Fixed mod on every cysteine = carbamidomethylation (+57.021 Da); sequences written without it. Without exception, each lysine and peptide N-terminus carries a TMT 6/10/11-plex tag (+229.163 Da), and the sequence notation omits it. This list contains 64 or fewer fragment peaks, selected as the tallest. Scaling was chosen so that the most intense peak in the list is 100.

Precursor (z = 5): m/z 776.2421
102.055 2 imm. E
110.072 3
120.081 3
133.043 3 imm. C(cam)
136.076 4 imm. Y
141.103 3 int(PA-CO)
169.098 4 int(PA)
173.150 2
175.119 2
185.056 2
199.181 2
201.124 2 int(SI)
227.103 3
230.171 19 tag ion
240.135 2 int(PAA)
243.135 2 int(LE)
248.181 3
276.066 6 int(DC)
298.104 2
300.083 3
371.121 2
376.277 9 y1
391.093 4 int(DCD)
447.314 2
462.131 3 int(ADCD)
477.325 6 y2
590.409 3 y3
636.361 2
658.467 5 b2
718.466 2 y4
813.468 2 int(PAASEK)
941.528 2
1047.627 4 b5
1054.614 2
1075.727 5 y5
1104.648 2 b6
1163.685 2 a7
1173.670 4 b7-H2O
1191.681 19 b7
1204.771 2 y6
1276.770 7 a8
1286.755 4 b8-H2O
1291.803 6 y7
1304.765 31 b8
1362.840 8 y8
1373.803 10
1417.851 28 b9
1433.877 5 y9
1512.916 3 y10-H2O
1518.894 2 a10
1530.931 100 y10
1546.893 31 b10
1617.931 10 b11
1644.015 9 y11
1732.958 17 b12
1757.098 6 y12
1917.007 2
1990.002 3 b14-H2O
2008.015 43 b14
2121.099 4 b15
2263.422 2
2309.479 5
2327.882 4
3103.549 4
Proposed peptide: AKPYEGSILEADCDILIPAASEKQLTK
Conf.: 99%
Also possible: nothing close
Modifications: only the fixed ones | Theoretical neutral mass: 3876.1730 Da | Precursor mass error: +0.3 ppm | Bond coverage: 22 of 26 | Protein match: Glutamate dehydrogenase 1, mitochondrial (GLUD1, P00367) | Residues: 364-390 | Organism: Homo sapiens | Observed mass: 3876.174 Da | Residues whose order the peaks leave open: A1-K2, P3-E5, C13-D14

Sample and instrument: This one is from Homo sapiens. Sample conditions: strain: iPSC line with NKX2-1 GFP and SFTPC tdTomato reporters; material: iPSC-derived alveolar epithelial type 2 cells; genotype: doxycycline-inducible KRAS G12D in AAVS1; extract: whole proteome; tmt mix: doxycycline vs vehicle. The peptides result from digestion with trypsin. The data come from Q Exactive HF-X. Fragments with a clear isotope pattern were recalculated as singly charged ions.